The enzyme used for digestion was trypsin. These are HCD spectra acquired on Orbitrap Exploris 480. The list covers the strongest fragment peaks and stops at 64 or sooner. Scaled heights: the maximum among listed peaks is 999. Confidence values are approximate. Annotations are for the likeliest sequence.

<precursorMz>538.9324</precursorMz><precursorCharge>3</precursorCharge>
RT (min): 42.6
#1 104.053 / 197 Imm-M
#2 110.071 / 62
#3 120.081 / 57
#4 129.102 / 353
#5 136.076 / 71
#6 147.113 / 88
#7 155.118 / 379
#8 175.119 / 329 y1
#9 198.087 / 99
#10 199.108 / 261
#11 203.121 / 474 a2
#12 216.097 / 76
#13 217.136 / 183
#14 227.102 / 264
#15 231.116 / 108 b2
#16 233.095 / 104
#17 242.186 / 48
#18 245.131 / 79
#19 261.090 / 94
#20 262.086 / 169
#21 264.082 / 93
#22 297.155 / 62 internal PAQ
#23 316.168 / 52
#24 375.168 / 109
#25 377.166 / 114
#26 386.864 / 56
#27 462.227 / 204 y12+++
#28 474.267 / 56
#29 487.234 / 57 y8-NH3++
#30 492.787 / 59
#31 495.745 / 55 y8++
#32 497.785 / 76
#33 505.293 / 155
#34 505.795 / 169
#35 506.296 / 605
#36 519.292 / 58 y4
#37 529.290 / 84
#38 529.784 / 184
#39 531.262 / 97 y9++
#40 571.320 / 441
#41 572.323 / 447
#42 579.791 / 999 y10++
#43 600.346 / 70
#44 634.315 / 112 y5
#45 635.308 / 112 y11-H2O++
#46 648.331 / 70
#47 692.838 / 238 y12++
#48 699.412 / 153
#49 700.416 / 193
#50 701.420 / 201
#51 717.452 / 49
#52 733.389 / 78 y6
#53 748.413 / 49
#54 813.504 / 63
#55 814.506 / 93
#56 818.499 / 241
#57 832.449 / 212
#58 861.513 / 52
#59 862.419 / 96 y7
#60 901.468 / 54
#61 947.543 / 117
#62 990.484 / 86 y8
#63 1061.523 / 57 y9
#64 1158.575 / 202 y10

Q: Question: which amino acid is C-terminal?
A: R (arginine).

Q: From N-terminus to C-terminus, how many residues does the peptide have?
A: 14 residues long.

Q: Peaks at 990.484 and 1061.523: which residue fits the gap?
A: Between the peaks lies a gap of 71.039, matching alanine (A), for which the residue mass is 71.037.

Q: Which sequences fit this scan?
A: VMPEPAQEVDEKSR
Reliability: confident, 99%